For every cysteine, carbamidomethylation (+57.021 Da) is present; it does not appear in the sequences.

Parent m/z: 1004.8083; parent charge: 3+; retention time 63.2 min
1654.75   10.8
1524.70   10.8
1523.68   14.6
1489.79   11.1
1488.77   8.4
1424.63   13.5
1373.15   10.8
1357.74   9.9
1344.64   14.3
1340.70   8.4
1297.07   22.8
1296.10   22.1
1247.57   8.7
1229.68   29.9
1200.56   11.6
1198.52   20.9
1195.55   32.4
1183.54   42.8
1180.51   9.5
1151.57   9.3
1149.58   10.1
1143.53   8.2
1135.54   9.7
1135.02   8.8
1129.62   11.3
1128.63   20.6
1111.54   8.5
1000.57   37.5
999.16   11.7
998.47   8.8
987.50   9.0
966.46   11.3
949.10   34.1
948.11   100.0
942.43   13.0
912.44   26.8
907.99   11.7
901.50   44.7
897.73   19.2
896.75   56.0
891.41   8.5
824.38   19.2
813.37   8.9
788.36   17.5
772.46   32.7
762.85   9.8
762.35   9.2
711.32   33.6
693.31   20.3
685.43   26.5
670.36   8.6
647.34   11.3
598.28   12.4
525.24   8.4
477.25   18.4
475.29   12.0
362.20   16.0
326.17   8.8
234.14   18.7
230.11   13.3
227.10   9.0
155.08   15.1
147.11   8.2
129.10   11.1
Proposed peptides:
1. GLPGPPGAPGPQGFQGPPGEPGEPGGSGPMGPR and a sodium ion in place of a proton (+21.982 Da), position not fixed by the fragments, 40%
Precursor neutral mass: 3011.403 Da
Peak identities:
1654.75   10.8 = y18
1524.70   10.8 = ?
1523.68   14.6 = ?
1489.79   11.1 = ?
1488.77   8.4 = ?
1424.63   13.5 = ?
1373.15   10.8 = y30^2
1357.74   9.9 = ?
1344.64   14.3 = y29^2
1340.70   8.4 = b15-18
1297.07   22.8 = ?
1296.10   22.1 = y28^2
1247.57   8.7 = y27^2
1229.68   29.9 = ?
1200.56   11.6 = ?
1198.52   20.9 = ?
1195.55   32.4 = y13
1183.54   42.8 = y25^2
1180.51   9.5 = ?
1151.57   9.3 = ?
1149.58   10.1 = ?
1143.53   8.2 = ?
1135.54   9.7 = ?
1135.02   8.8 = y24^2
1129.62   11.3 = ?
1128.63   20.6 = ?
1111.54   8.5 = ?
1000.57   37.5 = ?
999.16   11.7 = parent-17^3
998.47   8.8 = ?
987.50   9.0 = ?
966.46   11.3 = ?
949.10   34.1 = ?
948.11   100.0 = y31^3
942.43   13.0 = ?
912.44   26.8 = y10
907.99   11.7 = ?
901.50   44.7 = ?
897.73   19.2 = ?
896.75   56.0 = ?
891.41   8.5 = ?
824.38   19.2 = ?
813.37   8.9 = ?
788.36   17.5 = ?
772.46   32.7 = ?
762.85   9.8 = ?
762.35   9.2 = ?
711.32   33.6 = ?
693.31   20.3 = y15-18^2
685.43   26.5 = ?
670.36   8.6 = ?
647.34   11.3 = b8
598.28   12.4 = y13^2
525.24   8.4 = ?
477.25   18.4 = ?
475.29   12.0 = ?
362.20   16.0 = ?
326.17   8.8 = ?
234.14   18.7 = ?
230.11   13.3 = ?
227.10   9.0 = ?
155.08   15.1 = ?
147.11   8.2 = ?
129.10   11.1 = ?

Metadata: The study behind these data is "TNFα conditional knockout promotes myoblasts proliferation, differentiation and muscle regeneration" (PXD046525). organism=Mus musculus. Recorded for this sample: material: primary myoblasts; genotype: floxed control (Tnf flox); time: 2 days differentiation; extract: nuclear protein fraction. Digestion of the proteins employed trypsin. Spectra were acquired by HCD fragmentation; the instrument was Orbitrap Exploris 480.